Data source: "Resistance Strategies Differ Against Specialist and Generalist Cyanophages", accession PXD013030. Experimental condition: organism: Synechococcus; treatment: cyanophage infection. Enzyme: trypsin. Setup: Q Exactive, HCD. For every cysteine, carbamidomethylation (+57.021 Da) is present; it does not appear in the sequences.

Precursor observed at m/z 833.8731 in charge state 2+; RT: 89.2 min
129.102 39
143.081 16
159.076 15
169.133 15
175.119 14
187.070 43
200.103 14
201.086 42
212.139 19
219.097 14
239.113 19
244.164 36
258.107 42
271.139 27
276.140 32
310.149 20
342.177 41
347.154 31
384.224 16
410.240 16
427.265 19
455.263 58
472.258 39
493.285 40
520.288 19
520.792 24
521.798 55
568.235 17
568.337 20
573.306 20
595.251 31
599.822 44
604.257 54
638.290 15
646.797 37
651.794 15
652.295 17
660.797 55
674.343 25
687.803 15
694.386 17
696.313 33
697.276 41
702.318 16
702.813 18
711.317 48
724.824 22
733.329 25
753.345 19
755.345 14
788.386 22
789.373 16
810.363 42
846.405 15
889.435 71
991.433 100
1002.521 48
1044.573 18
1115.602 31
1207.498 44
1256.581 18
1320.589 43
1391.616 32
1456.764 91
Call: KMP[Oxidation]VTTGDCSNIAGEA [tentative, 55%] or KM[Oxidation]PVTTGDCSNIAGEA [tentative, 45%]
Localization is not certain.
Ions assigned (best match): 201.09 is y2-H2O; 219.10 is y2; 258.11 is y3-H2O; 347.15 is y4; 472.26 is b4; 573.31 is b5; 595.25 is b11-H2O(2+); 604.26 is b11(2+); 651.79 is b12-H2O(2+); 652.30 is b12-NH3(2+); 660.80 is b12(2+); 674.34 is b6; 687.80 is b13-NH3(2+); 696.31 is b13(2+); 724.82 is b14(2+); 846.41 is b8; 1207.50 is b11; 1320.59 is b12; 1391.62 is b13